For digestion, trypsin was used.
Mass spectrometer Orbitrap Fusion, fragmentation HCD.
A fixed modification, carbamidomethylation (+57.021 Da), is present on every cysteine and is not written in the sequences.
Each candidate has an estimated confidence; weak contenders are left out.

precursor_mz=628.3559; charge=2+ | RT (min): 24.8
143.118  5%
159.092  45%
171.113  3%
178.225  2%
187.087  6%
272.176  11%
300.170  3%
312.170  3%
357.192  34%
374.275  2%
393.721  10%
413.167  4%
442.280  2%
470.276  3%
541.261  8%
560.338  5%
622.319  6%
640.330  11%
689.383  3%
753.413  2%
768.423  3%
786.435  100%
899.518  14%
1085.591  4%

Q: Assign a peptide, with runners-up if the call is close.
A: GLWIPEGEKVK
Estimated probability: 0.99

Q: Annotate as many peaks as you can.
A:
143.118: a2
159.092: Imm-W
171.113: b2
272.176: int LW-CO
300.170: int LW
357.192: b3
374.275: y3
393.721: y7^2
413.167: int PEGE
442.280: a4
470.276: b4
541.261: int PEGEK
560.338: y5
640.330: int PEGEKV
689.383: y6
768.423: y7-H2O
786.435: y7
899.518: y8
1085.591: y9

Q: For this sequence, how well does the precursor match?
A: theoretical_mz=628.3559; error=0.0 ppm.

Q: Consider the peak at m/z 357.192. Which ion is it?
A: m/z 357.192 corresponds to b3, i.e. the first 3 residues (GLW), charge 1+.

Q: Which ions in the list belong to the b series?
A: b2, b3 and b4.